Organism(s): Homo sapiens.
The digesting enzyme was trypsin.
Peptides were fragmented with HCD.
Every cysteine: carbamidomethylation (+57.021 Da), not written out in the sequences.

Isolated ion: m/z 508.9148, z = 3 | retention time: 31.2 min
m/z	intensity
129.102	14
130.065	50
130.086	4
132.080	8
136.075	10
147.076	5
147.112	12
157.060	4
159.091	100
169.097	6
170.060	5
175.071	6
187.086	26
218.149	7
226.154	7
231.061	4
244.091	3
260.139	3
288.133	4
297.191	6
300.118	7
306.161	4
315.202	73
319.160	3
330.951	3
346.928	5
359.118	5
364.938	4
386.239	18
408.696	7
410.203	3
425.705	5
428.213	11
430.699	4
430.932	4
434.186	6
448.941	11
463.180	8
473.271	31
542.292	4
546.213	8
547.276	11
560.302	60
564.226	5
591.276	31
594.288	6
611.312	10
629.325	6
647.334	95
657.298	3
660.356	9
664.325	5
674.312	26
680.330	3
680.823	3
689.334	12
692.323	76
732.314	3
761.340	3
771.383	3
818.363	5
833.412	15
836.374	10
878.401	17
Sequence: KPSDYTWSSSAPAK [99%]
Formula: C68H101N17O23 | Calculated mass: 1523.7256 Da | Intensity explained: 74% | Protein match: Ankyrin repeat and SOCS box protein 13 (ASB13, Q8WXK3) | Residues: 217-230 | Taxon: Homo sapiens | Measured neutral mass: 1523.723 Da
Identified fragments: y1-H2O = 129.102 | y1-NH3 = 130.086 | Imm-Y = 136.075 | int. SS-CO = 147.076 | y1 = 147.112 | int. SS-H2O = 157.060 | Imm-W = 159.091 | int. AP = 169.097 | int. SS = 175.071 | y2 = 218.149 | b2 = 226.154 | int. TW-CO = 260.139 | int. TW = 288.133 | y3-H2O = 297.191 | int. PSD = 300.118 | y3 = 315.202 | y4 = 386.239 | y8-NH3^2+ = 408.696 | b4-H2O = 410.203 | b4 = 428.213 | b7-H2O^2+ = 430.699 | int. PSDY = 463.180 | y5 = 473.271 | y6-H2O = 542.292 | y6 = 560.302 | int. PSDYT = 564.226 | b5 = 591.276 | y7-H2O = 629.325 | y7 = 647.334 | a6 = 664.325 | b6-H2O = 674.312 | b6 = 692.323 | y8 = 833.412 | b7 = 878.401